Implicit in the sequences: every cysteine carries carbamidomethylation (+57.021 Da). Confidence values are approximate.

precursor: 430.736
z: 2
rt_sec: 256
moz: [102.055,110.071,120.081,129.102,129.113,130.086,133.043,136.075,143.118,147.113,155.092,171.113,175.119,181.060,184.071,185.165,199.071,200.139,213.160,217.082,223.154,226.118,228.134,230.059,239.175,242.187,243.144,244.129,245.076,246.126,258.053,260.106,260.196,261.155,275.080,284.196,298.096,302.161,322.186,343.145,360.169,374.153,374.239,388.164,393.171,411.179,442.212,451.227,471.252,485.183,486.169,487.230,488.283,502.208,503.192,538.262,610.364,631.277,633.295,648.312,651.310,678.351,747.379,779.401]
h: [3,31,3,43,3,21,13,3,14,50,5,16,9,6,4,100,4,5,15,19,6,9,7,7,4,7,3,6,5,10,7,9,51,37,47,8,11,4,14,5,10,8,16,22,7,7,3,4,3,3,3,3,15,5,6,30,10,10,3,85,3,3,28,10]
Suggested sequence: LVCNINK
Posterior probability: 0.99
Formula: C36H65N11O11S; Backbone bonds with an ion: 6 of 6; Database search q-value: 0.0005; Precursor neutral mass: 859.457 Da; Order not fixed by the main ion series: none
Fragment annotation:
129.102,y1-H2O
130.086,y1-NH3
133.043,C(cam) immonium
147.113,y1
185.165,a2
200.139,internal NI-CO
213.160,b2
228.134,internal NI
243.144,y2-H2O
244.129,y2-NH3
260.106,internal VC
261.155,y2
275.080,internal CN
374.239,y3
388.164,internal CNI
471.252,y4-NH3
487.230,b4
488.283,y4
502.208,internal CNIN
648.312,y5
747.379,y6

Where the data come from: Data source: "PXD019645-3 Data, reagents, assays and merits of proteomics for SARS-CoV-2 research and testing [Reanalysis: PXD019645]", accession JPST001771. Sample details: material: cells. The digesting enzyme was trypsin. Run on Orbitrap Fusion Lumos.